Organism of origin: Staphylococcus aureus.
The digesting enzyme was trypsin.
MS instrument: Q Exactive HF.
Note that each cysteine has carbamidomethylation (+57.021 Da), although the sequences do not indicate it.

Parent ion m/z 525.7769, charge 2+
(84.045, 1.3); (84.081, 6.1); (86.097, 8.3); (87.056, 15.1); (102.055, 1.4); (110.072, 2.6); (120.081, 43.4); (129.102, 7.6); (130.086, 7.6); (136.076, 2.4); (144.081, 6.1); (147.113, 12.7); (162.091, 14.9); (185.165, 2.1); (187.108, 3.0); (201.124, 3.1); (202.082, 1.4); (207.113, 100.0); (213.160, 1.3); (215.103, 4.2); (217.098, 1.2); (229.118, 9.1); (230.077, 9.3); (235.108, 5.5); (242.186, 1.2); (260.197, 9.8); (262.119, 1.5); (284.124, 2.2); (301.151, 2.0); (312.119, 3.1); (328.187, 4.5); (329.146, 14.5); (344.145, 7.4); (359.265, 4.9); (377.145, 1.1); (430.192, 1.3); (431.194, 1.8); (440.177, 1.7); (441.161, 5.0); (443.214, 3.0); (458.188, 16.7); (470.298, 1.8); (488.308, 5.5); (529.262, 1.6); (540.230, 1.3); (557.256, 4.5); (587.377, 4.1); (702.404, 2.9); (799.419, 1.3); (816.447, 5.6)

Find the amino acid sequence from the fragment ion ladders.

At charge 2+, a precursor m/z of 525.7769 gives a neutral mass of 1049.539 Da.

Here is the y series, read from the C-terminus and starting from water plus a proton (19.018):
y1 147.113: +128.095 = K
y2 260.197: +113.084 = L/I
y3 359.265: +99.068 = V
y4 488.308: +129.043 = E
y5 587.377: +99.069 = V
y6 702.404: +115.027 = D
y7 816.447: +114.043 = N
Delta mass, final y ion to intact peptide (MH+): 234.10 = a mass that would fit A + Y, or F + S, or H + P

Result: (234.10 Da)NDVEVLK, incomplete where a mass is shown. L is written for L/I.

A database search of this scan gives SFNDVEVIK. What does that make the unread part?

Gap 234.10 -> SF (234.100)
Total: 1049.539 Da calculated, 1049.539 Da from the precursor.

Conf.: 0.99
Labelled peaks: 207.113 a2, 120.081 immonium F, 458.188 NDVE internal, 87.056 immonium N, 329.146 NDV internal, 147.113 y1, 260.197 y2, 230.077 ND internal, 229.118 VE internal, 86.097 immonium L/I, 129.102 y1-H2O, 130.086 y1-NH3, 344.145 DVE internal, 84.081 immonium K-NH3, 816.447 y7, 235.108 b2, 488.308 y4, 359.265 y3, 328.187 VEV internal, 215.103 DV internal, 587.377 y5, 201.124 VE-CO internal, 187.108 DV-CO internal, 443.214 DVEV internal, 702.404 y6, 185.165 VI-CO internal, 470.298 y4-H2O, 262.119 FN internal, 202.082 ND-CO internal, 102.055 immonium E, 799.419 y7-NH3, 84.045 immonium E-H2O, 213.160 VI internal, 217.098 b2-H2O, 242.186 y2-H2O, 377.145 FND internal